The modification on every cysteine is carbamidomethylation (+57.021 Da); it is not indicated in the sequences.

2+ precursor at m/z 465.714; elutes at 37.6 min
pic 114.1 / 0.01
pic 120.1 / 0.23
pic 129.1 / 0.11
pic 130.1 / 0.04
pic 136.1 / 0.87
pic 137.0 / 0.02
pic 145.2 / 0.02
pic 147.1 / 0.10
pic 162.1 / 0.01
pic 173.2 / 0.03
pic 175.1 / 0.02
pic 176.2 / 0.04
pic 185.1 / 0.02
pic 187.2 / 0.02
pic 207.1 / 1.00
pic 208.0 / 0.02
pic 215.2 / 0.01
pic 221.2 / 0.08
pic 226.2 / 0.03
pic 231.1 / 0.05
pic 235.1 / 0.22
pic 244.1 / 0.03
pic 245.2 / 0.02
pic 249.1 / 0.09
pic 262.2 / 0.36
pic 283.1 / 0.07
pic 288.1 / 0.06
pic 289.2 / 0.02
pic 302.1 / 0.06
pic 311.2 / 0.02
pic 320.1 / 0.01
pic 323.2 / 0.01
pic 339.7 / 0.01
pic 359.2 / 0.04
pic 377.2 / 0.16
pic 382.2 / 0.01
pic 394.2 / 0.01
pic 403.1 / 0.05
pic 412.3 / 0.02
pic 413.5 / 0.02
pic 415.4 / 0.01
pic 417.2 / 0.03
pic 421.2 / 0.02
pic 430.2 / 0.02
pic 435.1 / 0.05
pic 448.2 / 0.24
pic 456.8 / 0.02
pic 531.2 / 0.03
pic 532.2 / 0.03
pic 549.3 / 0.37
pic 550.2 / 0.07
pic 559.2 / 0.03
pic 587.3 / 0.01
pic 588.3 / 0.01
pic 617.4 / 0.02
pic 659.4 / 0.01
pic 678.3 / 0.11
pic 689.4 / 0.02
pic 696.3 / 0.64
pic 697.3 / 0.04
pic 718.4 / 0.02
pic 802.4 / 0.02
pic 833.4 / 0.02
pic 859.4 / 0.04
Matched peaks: 147.1 y1 +K, 262.2 y2 +D, 377.2 y3 +D, 448.2 y4 +A, 549.3 y5 +T, 696.3 y6 +F, 859.4 y7 +Y, 235.1 b2 +AY, 129.1 y1-H2O, 244.1 y2-H2O, 359.2 y3-H2O, 531.2 y5-H2O, 678.3 y6-H2O, 207.1 a2, 120.1 immonium F, 136.1 immonium Y, 550.2 y5+i, 697.3 y6+i
Match: AYFTADDK
Chance of being right: 0.99
Mods: none
Chemical formula: C42H59N9O15
Calculated mass: 929.4131 Da
Explained intensity: 79%
Bond coverage: 7 of 7
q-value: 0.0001
Protein match: Putative tail sheath protein (SPN3US_0256, G5DEZ9)
Protein positions: 642-649
Protein's organism: Salmonella phage
Neutral mass: 929.413 Da
Residues whose order the peaks leave open: none

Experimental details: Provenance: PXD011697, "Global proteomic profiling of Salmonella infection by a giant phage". Sample from Salmonella phage SPN3US. Proteins were proteolysed with trypsin. What were the spectra measured on? Orbitrap Fusion Lumos. Expect fragment mass errors of up to 0.5 m/z.